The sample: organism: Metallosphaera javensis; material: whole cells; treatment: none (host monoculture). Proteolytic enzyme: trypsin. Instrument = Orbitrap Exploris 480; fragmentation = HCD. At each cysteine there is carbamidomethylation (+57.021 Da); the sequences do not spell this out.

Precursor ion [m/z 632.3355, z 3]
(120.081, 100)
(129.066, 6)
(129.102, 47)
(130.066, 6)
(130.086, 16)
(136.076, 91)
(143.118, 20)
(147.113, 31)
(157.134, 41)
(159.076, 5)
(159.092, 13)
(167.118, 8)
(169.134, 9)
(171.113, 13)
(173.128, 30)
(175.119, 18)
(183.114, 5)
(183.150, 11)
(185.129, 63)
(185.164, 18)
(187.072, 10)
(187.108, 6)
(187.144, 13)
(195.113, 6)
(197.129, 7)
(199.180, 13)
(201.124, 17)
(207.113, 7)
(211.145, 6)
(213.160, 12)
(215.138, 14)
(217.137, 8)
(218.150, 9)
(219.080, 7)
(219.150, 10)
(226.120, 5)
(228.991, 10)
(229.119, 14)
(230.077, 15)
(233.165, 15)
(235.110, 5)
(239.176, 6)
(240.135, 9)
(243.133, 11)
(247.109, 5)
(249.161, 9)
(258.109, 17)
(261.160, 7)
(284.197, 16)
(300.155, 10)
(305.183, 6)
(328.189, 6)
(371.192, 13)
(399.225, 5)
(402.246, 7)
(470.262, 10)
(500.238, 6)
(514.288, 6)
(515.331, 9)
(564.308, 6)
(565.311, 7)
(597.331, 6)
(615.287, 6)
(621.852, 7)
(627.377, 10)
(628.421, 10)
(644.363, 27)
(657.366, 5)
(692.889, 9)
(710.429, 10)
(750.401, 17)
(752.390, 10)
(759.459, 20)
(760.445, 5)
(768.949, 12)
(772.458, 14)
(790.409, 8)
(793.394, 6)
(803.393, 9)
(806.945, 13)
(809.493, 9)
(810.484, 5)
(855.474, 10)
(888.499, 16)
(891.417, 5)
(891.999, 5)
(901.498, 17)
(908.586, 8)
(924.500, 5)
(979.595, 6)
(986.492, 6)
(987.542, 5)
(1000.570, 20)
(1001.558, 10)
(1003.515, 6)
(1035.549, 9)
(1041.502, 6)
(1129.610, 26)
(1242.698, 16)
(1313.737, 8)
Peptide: no confident match